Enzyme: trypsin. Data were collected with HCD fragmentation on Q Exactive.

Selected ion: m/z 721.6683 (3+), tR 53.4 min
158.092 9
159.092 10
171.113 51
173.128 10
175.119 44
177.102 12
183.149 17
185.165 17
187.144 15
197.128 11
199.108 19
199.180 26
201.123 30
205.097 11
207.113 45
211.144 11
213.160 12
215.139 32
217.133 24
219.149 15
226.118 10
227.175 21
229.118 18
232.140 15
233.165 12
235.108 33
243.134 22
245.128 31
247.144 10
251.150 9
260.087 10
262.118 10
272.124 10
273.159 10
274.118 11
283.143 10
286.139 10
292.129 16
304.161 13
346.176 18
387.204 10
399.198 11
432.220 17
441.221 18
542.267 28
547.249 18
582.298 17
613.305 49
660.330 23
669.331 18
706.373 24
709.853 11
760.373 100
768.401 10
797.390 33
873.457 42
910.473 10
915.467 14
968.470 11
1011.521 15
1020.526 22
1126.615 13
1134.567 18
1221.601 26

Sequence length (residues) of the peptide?
Length: 19 residues.

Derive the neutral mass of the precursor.
Neutral mass: 2161.983 Da; formula: (m/z − 1.00728) × 3.

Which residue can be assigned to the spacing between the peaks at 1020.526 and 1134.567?
The gap equals 114.041 and corresponds to asparagine (N), which has a residue mass of 114.043.

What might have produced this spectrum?
LGFSFGDSMSNFIFATHER (confidence 99%)

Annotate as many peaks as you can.
175.119	y1
304.161	y2
441.221	y3
542.267	y4
613.305	y5
760.373	y6
873.457	y7
1020.526	y8
1134.567	y9
1221.601	y10
171.113	b2
158.092	y1-NH3
387.204	b4-H2O
260.087	internal GDS
274.118	internal GFS-H2O
292.129	internal GFS

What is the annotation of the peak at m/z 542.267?
m/z 542.267, ion y4, the last 4 residues (THER), charge 1+.

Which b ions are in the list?
b2.

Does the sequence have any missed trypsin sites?
No.

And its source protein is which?
Histidinol-phosphate aminotransferase (hisC, A0A3R6I780), residues 282 to 300; number of other genes with the same peptide: 1.